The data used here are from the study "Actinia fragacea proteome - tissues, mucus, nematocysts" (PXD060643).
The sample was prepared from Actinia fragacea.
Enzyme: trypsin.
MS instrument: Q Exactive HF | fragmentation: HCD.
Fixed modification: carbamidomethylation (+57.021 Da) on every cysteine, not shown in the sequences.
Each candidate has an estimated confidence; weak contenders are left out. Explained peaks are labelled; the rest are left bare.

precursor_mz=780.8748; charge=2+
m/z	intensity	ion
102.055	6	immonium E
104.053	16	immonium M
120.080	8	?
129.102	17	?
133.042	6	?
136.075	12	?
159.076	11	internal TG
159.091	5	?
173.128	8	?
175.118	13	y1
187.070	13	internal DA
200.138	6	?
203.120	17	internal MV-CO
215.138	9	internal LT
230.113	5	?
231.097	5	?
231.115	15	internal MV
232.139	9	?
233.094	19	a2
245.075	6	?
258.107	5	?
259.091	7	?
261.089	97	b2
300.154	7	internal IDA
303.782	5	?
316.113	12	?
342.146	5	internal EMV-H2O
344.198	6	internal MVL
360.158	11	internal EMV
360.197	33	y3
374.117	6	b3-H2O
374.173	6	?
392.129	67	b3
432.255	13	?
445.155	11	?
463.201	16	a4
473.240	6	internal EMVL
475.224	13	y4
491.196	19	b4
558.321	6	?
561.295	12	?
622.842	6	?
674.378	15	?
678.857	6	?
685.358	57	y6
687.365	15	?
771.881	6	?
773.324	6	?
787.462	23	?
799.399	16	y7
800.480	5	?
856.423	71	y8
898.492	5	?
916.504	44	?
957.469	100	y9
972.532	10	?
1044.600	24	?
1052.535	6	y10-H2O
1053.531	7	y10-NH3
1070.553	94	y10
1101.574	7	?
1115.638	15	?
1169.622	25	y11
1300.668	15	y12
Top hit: MEMVLTGNPIDANR, firm, 99%
Modified residues: none; Elemental formula: C64H109N19O22S2; Calculated monoisotopic mass: 1559.7436 Da; Backbone bonds with an ion: 10 of 13; Protein match: Enoyl-CoA hydratase, mitochondrial (LOC116298439, A0A6P8IBE5); Location: 193-206; Cleavage: one end was not made by the enzyme